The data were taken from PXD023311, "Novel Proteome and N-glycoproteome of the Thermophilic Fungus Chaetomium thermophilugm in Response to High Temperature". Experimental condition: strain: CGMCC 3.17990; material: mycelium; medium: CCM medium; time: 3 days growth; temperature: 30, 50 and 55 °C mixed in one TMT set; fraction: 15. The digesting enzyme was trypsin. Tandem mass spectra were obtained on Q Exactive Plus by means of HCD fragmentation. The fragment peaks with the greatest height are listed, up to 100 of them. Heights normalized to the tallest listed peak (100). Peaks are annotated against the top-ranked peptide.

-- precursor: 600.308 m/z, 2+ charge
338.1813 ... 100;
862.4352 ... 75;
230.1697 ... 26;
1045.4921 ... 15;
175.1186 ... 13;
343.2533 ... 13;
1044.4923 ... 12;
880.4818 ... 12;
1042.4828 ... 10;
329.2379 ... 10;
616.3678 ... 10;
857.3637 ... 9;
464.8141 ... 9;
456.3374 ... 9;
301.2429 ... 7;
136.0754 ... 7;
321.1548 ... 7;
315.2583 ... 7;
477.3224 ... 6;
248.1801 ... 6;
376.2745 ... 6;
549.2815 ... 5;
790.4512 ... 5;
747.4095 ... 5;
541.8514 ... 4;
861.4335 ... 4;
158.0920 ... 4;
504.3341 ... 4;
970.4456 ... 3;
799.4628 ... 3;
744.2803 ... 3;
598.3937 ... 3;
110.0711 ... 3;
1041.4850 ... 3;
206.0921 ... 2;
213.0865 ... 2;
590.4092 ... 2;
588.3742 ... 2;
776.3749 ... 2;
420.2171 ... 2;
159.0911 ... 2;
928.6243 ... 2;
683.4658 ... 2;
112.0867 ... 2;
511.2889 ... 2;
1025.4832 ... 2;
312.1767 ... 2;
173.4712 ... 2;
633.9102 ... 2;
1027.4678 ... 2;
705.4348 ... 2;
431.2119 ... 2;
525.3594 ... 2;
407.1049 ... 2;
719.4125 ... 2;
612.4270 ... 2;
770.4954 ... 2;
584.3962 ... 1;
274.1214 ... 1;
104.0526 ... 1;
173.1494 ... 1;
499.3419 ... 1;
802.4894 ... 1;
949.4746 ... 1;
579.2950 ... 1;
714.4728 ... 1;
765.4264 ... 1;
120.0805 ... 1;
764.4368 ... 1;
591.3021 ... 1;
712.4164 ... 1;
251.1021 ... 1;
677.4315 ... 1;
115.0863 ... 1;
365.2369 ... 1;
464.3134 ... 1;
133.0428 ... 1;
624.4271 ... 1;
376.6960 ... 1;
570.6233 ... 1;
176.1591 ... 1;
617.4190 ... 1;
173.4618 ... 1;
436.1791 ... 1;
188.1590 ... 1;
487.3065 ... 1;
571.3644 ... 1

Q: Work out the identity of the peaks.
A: 175.12 (y1 +R), 338.18 (y2 +Y), 744.28 (y5 +C(+57.02)MD), 857.36 (y6 +L), 343.25 (b1 +(+229.16)-I), 456.34 (b2 +L), 616.37 (b3 +C(+57.02)), 747.41 (b4 +M), 862.44 (b5 +D), 158.09 (y1-NH3), 321.15 (y2-NH3), 436.18 (y3-NH3), 315.26 (a1), 588.37 (a3), 719.41 (a4), 591.30 (p-H2O^2), 274.12 (LC(+57.02) internal), 407.10 (C(+57.02)MD internal), 104.05 (imm M), 112.09 (imm R-NH3), 133.04 (imm C(cam)), 136.08 (imm Y), 230.17 (cleaved tag)

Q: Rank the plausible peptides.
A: (+229.16)-ILC(+57.02)MDYR [99%]

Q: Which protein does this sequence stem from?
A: sphingolipid C(9)-methyltransferase (CTHT_0071450, G0SFN1, Chaetomium thermophilum), residues 315 to 321.

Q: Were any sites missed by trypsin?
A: Zero.